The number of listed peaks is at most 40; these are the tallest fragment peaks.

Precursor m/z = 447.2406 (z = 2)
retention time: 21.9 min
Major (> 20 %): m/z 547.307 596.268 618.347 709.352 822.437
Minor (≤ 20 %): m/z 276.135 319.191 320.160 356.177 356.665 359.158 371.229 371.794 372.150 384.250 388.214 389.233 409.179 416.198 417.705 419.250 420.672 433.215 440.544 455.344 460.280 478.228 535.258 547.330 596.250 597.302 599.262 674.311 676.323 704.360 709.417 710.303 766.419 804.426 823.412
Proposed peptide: AGFASAELK 99%
Modified residues: none | Chemical formula: C40H64N10O13 | Calculated mass: 892.4654 Da | Error: +1.4 ppm | Backbone bonds with an ion: 4 of 8 | Protein: tRNA (cytidine/uridine-2'-O-)-methyltransferase TrmJ (trmJ, Q57CU5) | Position in protein: 231-239 | Measured neutral mass: 892.467 Da
Peak assignments:
mz,ion
618.347,y6
547.307,y5
822.437,y8
359.158,ASAE internal
460.280,y4
371.229,y3-H2O
416.198,b5-H2O
804.426,y8-H2O
276.135,b3

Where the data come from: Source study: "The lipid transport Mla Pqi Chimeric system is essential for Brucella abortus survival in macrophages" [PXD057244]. The sample originates from Brucella abortus. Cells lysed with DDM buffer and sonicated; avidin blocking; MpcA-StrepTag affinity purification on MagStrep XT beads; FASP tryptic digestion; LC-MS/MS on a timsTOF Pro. Sample details: material: cell lysate; extract: Strep-tag affinity pull-down of MpcA (MagStrep XT beads). Proteins were proteolysed with trypsin. Instrument of acquisition: timsTOF Pro.